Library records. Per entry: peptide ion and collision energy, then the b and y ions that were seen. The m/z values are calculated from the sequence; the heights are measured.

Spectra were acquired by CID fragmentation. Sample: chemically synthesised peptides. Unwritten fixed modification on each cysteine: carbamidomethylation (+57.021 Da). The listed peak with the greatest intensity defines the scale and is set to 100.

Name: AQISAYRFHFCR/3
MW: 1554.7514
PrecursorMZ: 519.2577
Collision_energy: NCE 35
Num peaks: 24
168.078 1 y2++
175.119 1 y1
200.103 11 b2
310.142 1 y4++
313.187 3 b3
335.150 1 y2
400.219 1 b4
461.727 1 y6++
471.256 1 b5
482.218 2 y3
537.778 1 b9++
543.259 5 y7++
578.777 8 y8++
611.312 1 b10++
619.277 1 y4
622.293 55 y9++
634.320 1 b6
678.835 100 y10++
691.327 1 b11++
742.864 1 y11++
766.345 1 y5
790.421 1 b7
922.446 1 y6
937.489 1 b8

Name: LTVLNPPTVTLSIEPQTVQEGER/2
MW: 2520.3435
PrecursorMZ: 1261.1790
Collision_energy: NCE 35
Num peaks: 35
361.183 1 y3
427.292 1 b4
490.226 3 y4
541.334 5 b5
618.284 11 y5
638.387 2 b6
643.323 1 y11++
717.353 4 y6
735.440 1 b7
793.905 1 y14++
818.400 5 y7
836.488 2 b8
843.439 1 y15++
935.556 16 b9
942.489 1 y17++
946.459 1 y8
1036.604 5 b10
1043.512 100 y9
1104.579 6 y20++
1149.688 6 b11
1172.554 67 y10
1204.637 1 y22++
1236.720 2 b12
1285.638 12 y11
1349.804 11 b13
1372.670 33 y12
1478.846 23 b14
1485.754 10 y13
1575.899 1 b15
1586.802 44 y14
1685.870 7 y15
1805.005 2 b17
1883.971 9 y17
1904.074 5 b18
1981.024 52 y18

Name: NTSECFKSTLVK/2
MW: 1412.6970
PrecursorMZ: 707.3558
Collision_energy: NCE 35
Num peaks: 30
216.098 7 b2
246.181 10 y2
303.130 2 b3
338.224 2 y6++
359.265 8 y3
411.758 2 y7++
432.173 5 b4
434.187 1 b7++
460.313 10 y4
477.703 1 b8++
491.773 16 y8++
528.227 3 b9++
547.345 50 y5
556.294 12 y9++
592.203 6 b5
599.810 100 y10++
634.303 9 b11++
650.334 54 y11++
675.440 46 y6
739.272 10 b6
822.508 26 y7
867.367 7 b7
954.399 11 b8
982.539 49 y8
1055.446 9 b9
1111.582 27 y9
1168.530 20 b10
1198.614 36 y10
1267.599 35 b11
1299.661 1 y11

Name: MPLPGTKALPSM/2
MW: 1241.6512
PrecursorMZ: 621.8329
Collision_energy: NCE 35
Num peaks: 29
229.101 3 b2
237.090 3 y2
334.143 26 y3
342.185 78 b3
363.204 1 b7++
374.207 1 y7++
398.723 1 b8++
439.237 2 b4
447.227 4 y4
451.244 16 y9++
455.265 5 b9++
496.259 1 b5
503.791 5 b10++
507.786 27 y10++
518.264 1 y5
547.307 7 b11++
556.313 11 y11++
597.307 3 b6
646.359 2 y6
725.401 2 b7
747.407 2 y7
796.439 2 b8
804.428 6 y8
901.481 100 y9
909.523 44 b9
1006.575 1 b10
1014.565 10 y10
1093.607 1 b11
1111.618 3 y11

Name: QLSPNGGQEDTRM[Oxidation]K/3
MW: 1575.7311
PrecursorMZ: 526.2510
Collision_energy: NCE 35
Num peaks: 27
242.150 6 b2
276.152 10 y4++
294.148 1 y2
329.182 2 b3
333.666 3 y5++
398.187 3 y6++
450.249 2 y3
462.216 3 y7++
490.727 9 y8++
519.238 16 y9++
540.278 1 b5
551.297 2 y4
576.259 11 y10++
597.299 1 b6
624.786 68 y11++
654.321 1 b7
666.324 3 y5
668.302 100 y12++
715.820 5 b13++
724.844 6 y13++
782.379 1 b8
795.367 2 y6
911.422 1 b9
923.425 1 y7
980.447 1 y8
1026.449 1 b10
1151.511 1 y10

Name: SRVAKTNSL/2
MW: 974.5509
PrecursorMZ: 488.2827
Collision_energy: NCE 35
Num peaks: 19
219.134 7 y2
244.140 9 b2
317.182 1 y6++
322.198 3 b6++
333.177 3 y3
343.209 4 b3
366.716 1 y7++
379.219 18 b7++
414.246 100 b4
422.735 35 b8++
434.225 6 y4
444.767 5 y8++
542.341 42 b5
562.320 7 y5
633.357 5 y6
643.389 8 b6
732.425 10 y7
757.432 8 b7
844.464 2 b8

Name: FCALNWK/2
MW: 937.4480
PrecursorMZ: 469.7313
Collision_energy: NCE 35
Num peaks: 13
147.113 1 y1
308.106 29 b2
316.182 1 y5++
333.192 4 y2
379.143 9 b3
396.197 7 y6++
447.235 10 y3
492.228 2 b4
560.319 16 y4
606.270 1 b5
631.356 100 y5
791.387 11 y6
792.350 5 b6

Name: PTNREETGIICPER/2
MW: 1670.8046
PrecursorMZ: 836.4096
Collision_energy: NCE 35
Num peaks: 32
304.162 3 y2
313.151 3 b3
401.214 22 y3
443.207 2 b8++
469.252 13 b4
473.245 1 y8++
499.749 1 b9++
556.291 4 b10++
561.245 35 y4
598.294 20 b5
602.287 2 y10++
636.306 3 b11++
674.329 25 y5
680.338 14 y11++
727.337 73 b6
737.359 22 y12++
749.354 14 b13++
787.413 35 y6
787.883 35 y13++
828.385 65 b7
844.435 23 y7
885.406 11 b8
945.482 100 y8
998.490 28 b9
1074.525 32 y9
1111.574 40 b10
1203.567 43 y10
1271.605 26 b11
1359.669 2 y11
1368.658 1 b12
1497.700 43 b13
1574.759 1 y13